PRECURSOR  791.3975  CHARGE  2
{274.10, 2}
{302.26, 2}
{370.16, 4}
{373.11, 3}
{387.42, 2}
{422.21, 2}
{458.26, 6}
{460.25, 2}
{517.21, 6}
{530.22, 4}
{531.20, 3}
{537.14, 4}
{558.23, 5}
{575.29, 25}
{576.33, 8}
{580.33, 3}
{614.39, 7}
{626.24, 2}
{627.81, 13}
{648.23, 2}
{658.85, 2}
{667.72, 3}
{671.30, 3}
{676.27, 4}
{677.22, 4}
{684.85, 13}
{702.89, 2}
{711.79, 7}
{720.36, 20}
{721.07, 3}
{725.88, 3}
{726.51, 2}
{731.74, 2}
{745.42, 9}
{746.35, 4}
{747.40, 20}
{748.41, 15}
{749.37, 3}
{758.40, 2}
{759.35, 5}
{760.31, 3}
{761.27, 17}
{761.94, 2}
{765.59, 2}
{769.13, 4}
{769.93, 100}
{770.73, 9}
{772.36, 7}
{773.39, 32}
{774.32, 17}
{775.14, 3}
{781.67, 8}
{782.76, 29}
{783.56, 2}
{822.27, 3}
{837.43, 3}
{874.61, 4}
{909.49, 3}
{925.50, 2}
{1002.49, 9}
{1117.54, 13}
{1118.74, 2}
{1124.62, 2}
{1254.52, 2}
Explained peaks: 274.10 -> y2, 458.26 -> y4, 614.39 -> y6, 745.42 -> y7, 1002.49 -> y9, 1117.54 -> y10, 1254.52 -> y11, 627.81 -> y11++, 684.85 -> y12++, 720.36 -> y13++, 580.33 -> b5, 837.43 -> b7, 370.16 -> y3-NH3, 746.35 -> y7 isotope
Possible identities:
* [+43.0058]-VANHDQEMGVAIVR (confidence 0.85)
PTMs: carbamylation on the N-terminus | Molecular formula: C65H108N22O22S | Theoretical neutral mass: 1580.7729 Da | Share of listed intensity explained: 21% | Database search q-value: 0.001 | Protein's organism: Acidithiobacillus caldus

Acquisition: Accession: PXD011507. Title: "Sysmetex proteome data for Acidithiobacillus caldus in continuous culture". Sample organism: Acidithiobacillus caldus. Sample conditions: strain: DSM 8584; genome: GCF_000175575.2; setting: axenic continuous culture, 38 °C; medium: Mackintosh basal salt medium with 5 mM potassium tetrathionate, pH 2.0. Digested with trypsin. The mass spectrometer used was LTQ Orbitrap Elite, with CID as the fragmentation method. Expect fragment mass errors of up to 0.5 m/z.